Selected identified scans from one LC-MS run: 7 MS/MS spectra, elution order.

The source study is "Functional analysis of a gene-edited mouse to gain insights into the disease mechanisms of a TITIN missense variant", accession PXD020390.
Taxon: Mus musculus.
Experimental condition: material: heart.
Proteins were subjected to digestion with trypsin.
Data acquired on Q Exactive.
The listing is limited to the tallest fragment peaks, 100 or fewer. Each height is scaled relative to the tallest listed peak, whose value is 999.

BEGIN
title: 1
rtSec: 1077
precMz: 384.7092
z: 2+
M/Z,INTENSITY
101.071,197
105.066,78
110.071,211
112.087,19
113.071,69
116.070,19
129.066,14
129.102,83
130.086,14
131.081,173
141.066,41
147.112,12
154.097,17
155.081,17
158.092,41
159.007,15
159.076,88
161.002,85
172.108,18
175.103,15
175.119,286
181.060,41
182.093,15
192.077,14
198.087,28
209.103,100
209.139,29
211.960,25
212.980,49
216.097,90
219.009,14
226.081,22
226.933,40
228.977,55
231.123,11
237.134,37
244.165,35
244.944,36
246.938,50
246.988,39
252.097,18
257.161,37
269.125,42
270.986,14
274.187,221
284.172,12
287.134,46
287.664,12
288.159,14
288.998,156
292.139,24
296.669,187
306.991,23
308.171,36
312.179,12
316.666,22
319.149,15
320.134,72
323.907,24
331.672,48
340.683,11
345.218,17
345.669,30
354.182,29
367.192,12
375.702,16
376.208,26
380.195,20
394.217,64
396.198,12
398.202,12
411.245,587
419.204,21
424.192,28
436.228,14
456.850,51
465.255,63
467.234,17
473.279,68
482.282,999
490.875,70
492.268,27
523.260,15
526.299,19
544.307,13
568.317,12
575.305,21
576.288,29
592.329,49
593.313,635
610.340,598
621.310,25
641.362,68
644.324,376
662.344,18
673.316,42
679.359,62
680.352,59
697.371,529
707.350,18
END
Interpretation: ASQAHVR
Confidence: very high, 99%
Runners-up: none
Calculated mass: 767.4038 Da
Neutral mass: 767.404 Da
Peak identities:
mz,ion
175.119,y1
274.187,y2
411.245,y3
482.282,y4
610.340,y5
697.371,y6
159.076,b2
287.134,b3
158.092,y1-NH3
257.161,y2-NH3
394.217,y3-NH3
465.255,y4-NH3
593.313,y5-NH3
679.359,y6-H2O
680.352,y6-NH3
141.066,b2-H2O
269.125,b3-H2O
576.288,b6-H2O
131.081,a2
375.702,precursor-H2O^2
198.087,internal-SQ-H2O
209.103,internal-AH
209.139,internal-HV-CO
216.097,internal-SQ
237.134,internal-HV
308.171,internal-AHV
424.192,internal-SQAH
436.228,internal-QAHV
101.071,imm. Q
110.071,imm. H
112.087,imm. R-NH3

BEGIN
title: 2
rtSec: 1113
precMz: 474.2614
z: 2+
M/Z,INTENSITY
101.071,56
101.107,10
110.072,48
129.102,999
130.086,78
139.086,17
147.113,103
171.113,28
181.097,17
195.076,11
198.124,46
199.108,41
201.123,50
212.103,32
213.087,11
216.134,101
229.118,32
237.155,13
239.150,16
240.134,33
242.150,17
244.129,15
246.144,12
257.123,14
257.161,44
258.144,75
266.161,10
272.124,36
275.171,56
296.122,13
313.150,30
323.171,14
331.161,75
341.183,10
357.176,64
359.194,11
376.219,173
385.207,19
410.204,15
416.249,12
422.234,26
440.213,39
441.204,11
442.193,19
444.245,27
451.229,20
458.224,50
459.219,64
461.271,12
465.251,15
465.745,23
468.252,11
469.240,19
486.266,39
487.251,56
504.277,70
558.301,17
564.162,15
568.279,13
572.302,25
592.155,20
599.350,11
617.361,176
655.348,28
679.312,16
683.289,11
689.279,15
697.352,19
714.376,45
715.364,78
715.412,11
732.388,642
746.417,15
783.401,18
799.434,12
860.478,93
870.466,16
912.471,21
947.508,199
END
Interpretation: SKDLQTQK
Confidence: very high, 99%
Runners-up: none
Calculated mass: 946.5084 Da
Neutral mass: 946.508 Da
Peak identities:
mz,ion
147.113,y1
275.171,y2
376.219,y3
504.277,y4
617.361,y5
732.388,y6
860.478,y7
216.134,b2
331.161,b3
444.245,b4
572.302,b5
129.102,y1-H2O
130.086,y1-NH3
257.161,y2-H2O
258.144,y2-NH3
359.194,y3-NH3
486.266,y4-H2O
487.251,y4-NH3
244.129,y4-NH3^2
599.350,y5-H2O
714.376,y6-H2O
715.364,y6-NH3
422.234,y7-NH3^2
198.124,b2-H2O
199.108,b2-NH3
313.150,b3-H2O
783.401,b7-H2O
416.249,a4
465.251,precursor-H2O^2
465.745,precursor-NH3^2
201.123,internal-DL-CO
229.118,internal-DL
242.150,internal-LQ
357.176,internal-DLQ
458.224,internal-DLQT
101.071,imm. Q
101.107,imm. K

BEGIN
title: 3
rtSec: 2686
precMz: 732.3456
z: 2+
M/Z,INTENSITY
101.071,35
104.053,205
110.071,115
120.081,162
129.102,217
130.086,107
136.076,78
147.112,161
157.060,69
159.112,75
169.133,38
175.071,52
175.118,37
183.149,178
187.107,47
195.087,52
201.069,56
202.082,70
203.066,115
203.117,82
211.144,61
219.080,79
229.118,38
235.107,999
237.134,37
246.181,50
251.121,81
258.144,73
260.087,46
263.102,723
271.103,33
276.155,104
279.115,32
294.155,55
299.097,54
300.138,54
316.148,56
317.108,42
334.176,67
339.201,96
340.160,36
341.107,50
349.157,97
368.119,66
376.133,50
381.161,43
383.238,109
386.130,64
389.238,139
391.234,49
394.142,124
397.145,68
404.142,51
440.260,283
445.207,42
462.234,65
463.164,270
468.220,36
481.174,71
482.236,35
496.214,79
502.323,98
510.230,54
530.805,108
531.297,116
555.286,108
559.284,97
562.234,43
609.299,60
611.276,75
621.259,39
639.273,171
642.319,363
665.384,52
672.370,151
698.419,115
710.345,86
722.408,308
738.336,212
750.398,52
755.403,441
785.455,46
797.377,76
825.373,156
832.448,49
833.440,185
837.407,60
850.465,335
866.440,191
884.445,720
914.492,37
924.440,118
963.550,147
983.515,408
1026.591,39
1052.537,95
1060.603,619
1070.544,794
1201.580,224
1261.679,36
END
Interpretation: DFMSVELSDGHVK
Confidence: very high, 99%
Runners-up: none
Calculated mass: 1462.6762 Da
Neutral mass: 1462.677 Da
Peak identities:
mz,ion
147.112,y1
246.181,y2
383.238,y3
440.260,y4
555.286,y5
642.319,y6
755.403,y7
884.445,y8
983.515,y9
1070.544,y10
1201.580,y11
263.102,b2
394.142,b3
481.174,b4
129.102,y1-H2O
130.086,y1-NH3
866.440,y8-H2O
1052.537,y10-H2O
376.133,b3-H2O
463.164,b4-H2O
562.234,b5-H2O
235.107,a2
159.112,internal-SV-CO
187.107,internal-SV
195.087,internal-GH
201.069,internal-MS-H2O
219.080,internal-MS
229.118,internal-VE
237.134,internal-HV
251.121,internal-FM-CO
279.115,internal-FM
294.155,internal-GHV
316.148,internal-SVE
397.145,internal-SDGH
104.053,imm. M
110.071,imm. H
120.081,imm. F
Apparently also in the isolation window: SDGGSPIQGYIIEK, charge 2, m/z 732.37; its peaks: b2 203.066, b3 260.087, y2 276.155, b4 317.108, y3 389.238, b5 404.142, y4 502.323, y5 665.384, y6 722.408, y7 850.465, y8 963.550, y9 1060.603, y12 1261.679

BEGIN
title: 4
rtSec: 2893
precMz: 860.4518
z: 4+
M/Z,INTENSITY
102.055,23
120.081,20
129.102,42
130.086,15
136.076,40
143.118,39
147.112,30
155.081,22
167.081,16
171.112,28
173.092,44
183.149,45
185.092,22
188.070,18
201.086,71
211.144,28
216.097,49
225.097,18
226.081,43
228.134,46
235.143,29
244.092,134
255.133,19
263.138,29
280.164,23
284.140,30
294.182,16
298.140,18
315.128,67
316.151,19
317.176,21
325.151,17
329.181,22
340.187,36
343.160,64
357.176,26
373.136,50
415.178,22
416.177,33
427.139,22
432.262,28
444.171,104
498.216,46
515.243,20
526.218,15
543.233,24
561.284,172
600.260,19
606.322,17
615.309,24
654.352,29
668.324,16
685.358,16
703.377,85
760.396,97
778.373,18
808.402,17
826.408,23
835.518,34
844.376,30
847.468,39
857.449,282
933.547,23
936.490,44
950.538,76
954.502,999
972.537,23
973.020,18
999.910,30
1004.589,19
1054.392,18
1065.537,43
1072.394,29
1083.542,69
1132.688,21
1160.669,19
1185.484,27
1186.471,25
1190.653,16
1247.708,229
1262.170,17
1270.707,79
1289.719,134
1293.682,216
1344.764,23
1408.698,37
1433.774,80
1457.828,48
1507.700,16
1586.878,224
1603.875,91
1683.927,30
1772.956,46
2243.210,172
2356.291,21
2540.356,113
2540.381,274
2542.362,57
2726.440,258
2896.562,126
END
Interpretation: AENEVGIGEPSLPSRPVVAKDPIEPPGPPTNFK
Confidence: very high, 99%
Runners-up: none
Calculated mass: 3437.7831 Da
Neutral mass: 3437.778 Da
Peak identities:
mz,ion
147.112,y1
294.182,y2
606.322,y5
703.377,y6
760.396,y7
857.449,y8
954.502,y9
1083.542,y10
1293.682,y12
1408.698,y13
2540.381,y24
1270.707,y24^2
847.468,y24^3
2726.440,y26
2896.562,y28
201.086,b2
315.128,b3
444.171,b4
543.233,b5
600.260,b6
129.102,y1-H2O
130.086,y1-NH3
685.358,y6-H2O
936.490,y9-H2O
1065.537,y10-H2O
1262.170,y24-NH3^2
427.139,b4-NH3
526.218,b5-NH3
808.402,b16-H2O^2
173.092,a2
416.177,a4
515.243,a5
143.118,internal-GI-CO
155.081,internal-PG
167.081,internal-PS-H2O
171.112,internal-GI
183.149,internal-LP-CO
185.092,internal-PS
211.144,internal-LP
216.097,internal-TN
226.081,internal-EN-H2O
228.134,internal-GIG
244.092,internal-EN
325.151,internal-NEV-H2O
340.187,internal-PIE
343.160,internal-NEV
357.176,internal-GIGE
373.136,internal-ENE
102.055,imm. E
120.081,imm. F

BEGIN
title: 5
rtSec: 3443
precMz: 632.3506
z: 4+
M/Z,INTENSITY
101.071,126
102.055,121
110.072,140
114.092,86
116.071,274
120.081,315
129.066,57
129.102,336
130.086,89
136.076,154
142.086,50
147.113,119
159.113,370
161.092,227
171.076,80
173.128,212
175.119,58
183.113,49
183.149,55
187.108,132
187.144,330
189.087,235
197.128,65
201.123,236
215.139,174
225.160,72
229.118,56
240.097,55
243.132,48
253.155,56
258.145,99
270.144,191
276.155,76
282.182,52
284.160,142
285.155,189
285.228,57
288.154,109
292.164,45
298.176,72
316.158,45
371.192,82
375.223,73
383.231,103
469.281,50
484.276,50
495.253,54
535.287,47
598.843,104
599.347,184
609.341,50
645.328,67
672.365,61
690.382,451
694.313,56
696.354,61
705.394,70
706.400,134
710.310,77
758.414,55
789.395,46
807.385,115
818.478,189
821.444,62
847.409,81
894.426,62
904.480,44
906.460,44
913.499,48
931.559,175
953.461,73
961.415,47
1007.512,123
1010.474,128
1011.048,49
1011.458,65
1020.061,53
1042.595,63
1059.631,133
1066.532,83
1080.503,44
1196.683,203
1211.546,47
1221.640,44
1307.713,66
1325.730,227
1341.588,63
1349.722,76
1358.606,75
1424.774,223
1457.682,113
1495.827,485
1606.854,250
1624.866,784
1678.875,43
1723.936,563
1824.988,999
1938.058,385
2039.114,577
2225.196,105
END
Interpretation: STISVTLTVEAVEHQIKPAFVEK
Confidence: very high, 99%
Runners-up: none
Calculated mass: 2525.3741 Da
Neutral mass: 2525.373 Da
Peak identities:
mz,ion
147.113,y1
276.155,y2
375.223,y3
690.382,y6
818.478,y7
931.559,y8
1196.683,y10
598.843,y10^2
1325.730,y11
1495.827,y13
1624.866,y14
1723.936,y15
1824.988,y16
1938.058,y17
2039.114,y18
1020.061,y18^2
189.087,b2
129.102,y1-H2O
130.086,y1-NH3
258.145,y2-H2O
672.365,y6-H2O
1042.595,y9-NH3
1307.713,y11-H2O
1606.854,y14-H2O
904.480,y16-NH3^2
1011.048,y18-H2O^2
171.076,b2-H2O
284.160,b3-H2O
371.192,b4-H2O
161.092,a2
159.113,internal-SV-CO
173.128,internal-IS-CO
183.113,internal-IS-H2O
187.108,internal-SV
187.144,internal-TI-CO
197.128,internal-TI-H2O
201.123,internal-IS
215.139,internal-TI
229.118,internal-VE
270.144,internal-SVT-H2O
288.154,internal-SVT
101.071,imm. Q
102.055,imm. E
110.072,imm. H
120.081,imm. F

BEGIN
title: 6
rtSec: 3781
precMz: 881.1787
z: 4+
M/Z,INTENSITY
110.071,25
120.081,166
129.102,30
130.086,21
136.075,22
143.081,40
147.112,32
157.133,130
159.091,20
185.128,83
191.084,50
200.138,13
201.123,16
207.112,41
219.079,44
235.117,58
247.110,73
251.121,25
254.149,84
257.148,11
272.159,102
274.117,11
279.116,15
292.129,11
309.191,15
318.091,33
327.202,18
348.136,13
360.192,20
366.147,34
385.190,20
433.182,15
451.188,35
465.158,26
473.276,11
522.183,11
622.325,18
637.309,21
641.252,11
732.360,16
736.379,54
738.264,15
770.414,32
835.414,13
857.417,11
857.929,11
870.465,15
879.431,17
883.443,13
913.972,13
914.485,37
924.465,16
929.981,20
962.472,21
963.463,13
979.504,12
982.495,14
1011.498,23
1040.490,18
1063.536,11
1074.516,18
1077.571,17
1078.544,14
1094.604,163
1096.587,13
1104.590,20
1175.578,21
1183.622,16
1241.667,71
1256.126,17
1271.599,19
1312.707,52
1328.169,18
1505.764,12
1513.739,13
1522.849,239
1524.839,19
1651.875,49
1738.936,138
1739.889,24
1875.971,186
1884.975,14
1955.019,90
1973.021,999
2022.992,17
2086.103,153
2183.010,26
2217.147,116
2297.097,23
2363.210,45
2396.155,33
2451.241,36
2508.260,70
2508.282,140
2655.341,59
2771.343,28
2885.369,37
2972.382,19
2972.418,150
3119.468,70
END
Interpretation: ALSMFSDDFGSFMLPHSEPLAFPARPGGQGNIK
Confidence: very high, 99%
Runners-up: none
Calculated mass: 3520.6908 Da
Neutral mass: 3520.686 Da
Peak identities:
mz,ion
147.112,y1
770.414,y8
1094.604,y11
1241.667,y12
1312.707,y13
1522.849,y15
1651.875,y16
1738.936,y17
1875.971,y18
1973.021,y19
2086.103,y20
2217.147,y21
2451.241,y23
2508.282,y24
2655.341,y25
1328.169,y25^2
2885.369,y27
962.472,y27^3
2972.418,y28
3119.468,y29
1040.490,y29^3
185.128,b2
272.159,b3
637.309,b6
129.102,y1-H2O
130.086,y1-NH3
1077.571,y11-NH3
929.981,y18-NH3^2
1955.019,y19-H2O
254.149,b3-H2O
385.190,b4-H2O
157.133,a2
191.084,internal-SM-CO
201.123,internal-LS
219.079,internal-SM
235.117,internal-PH
251.121,internal-MF-CO
274.117,internal-FGS-H2O
279.116,internal-MF
292.129,internal-FGS
318.091,internal-SDD
348.136,internal-SMF-H2O
366.147,internal-SMF
451.188,internal-PHSE
465.158,internal-FSDD
110.071,imm. H
120.081,imm. F

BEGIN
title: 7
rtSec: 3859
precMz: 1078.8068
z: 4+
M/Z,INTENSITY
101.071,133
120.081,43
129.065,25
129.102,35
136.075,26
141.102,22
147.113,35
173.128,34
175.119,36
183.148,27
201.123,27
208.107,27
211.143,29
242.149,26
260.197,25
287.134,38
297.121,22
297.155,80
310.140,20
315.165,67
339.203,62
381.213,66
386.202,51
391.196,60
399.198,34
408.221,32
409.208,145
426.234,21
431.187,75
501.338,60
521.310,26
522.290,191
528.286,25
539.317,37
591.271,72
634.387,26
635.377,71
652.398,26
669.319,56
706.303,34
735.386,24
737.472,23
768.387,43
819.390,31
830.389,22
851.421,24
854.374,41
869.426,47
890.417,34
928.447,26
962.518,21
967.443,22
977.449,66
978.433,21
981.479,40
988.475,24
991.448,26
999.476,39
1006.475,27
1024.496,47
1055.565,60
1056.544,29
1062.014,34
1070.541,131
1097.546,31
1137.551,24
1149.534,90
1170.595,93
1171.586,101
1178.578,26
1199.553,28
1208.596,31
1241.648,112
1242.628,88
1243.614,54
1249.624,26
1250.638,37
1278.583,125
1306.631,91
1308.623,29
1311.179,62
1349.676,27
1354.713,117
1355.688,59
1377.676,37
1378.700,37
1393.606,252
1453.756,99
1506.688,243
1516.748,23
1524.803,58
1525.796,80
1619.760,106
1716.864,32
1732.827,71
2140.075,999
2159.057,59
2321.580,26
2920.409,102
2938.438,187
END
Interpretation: VSQAGATDVQWHLQGLPLQSNEVTEVAVLADGC(+57.02)THVLQLK
Confidence: high, 90%
Runners-up: none
Calculated mass: 4311.1958 Da
Neutral mass: 4311.198 Da
Peak identities:
mz,ion
147.113,y1
260.197,y2
501.338,y4
737.472,y6
1055.565,y9
528.286,y9^2
1170.595,y10
1241.648,y11
1354.713,y12
1524.803,y14
1311.179,y24^2
315.165,b3
386.202,b4
129.102,y1-H2O
297.155,b3-H2O
1171.586,b22-H2O^2
101.071,imm. Q
1525.796,y14+i